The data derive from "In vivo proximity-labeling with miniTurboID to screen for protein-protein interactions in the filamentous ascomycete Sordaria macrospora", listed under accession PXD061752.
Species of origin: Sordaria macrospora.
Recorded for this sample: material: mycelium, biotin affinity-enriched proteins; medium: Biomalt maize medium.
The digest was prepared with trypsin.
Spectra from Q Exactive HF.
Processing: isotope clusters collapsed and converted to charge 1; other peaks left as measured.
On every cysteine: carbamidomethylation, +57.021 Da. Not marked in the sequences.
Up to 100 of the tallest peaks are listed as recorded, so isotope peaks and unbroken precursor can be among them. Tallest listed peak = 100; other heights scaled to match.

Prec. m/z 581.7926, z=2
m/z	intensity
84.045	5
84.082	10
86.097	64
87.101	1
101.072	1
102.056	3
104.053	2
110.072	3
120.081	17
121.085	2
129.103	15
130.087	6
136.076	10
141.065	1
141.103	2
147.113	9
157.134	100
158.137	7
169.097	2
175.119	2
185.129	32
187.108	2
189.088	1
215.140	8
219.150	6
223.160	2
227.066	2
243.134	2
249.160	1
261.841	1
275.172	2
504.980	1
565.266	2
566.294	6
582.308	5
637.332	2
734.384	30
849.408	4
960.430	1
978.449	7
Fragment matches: 147.113 = y1 +K, 275.172 = y3 +GA, 566.294 = y6 +GSF, 637.332 = y7 +A, 734.384 = y8 +P, 849.408 = y9 +D, 978.449 = y10 +E, 185.129 = b2 +AI, 129.103 = y1-H2O, 130.087 = y1-NH3, 157.134 = a2, 141.103 = internal PA-CO, 169.097 = internal PA, 215.140 = internal IE-CO, 243.134 = internal IE, 84.045 = imm E-H2O, 84.082 = imm K-NH3, 86.097 = imm L/I, 102.056 = imm E, 120.081 = imm F, 87.101 = imm L/I isotope, 121.085 = imm F isotope, 158.137 = a2 isotope
Assignment: AIEDPAGSFGAK
Confidence: near certain, 99%
Chemical formula: C51H79N13O18
Precursor mass error: +3.5 ppm
Intensity explained: 88%
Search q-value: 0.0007
Measured neutral mass: 1161.571 Da
Specificity: one end was not made by the enzyme
Residues the ladder does not order: A1-I2, G7-F9, G10-A11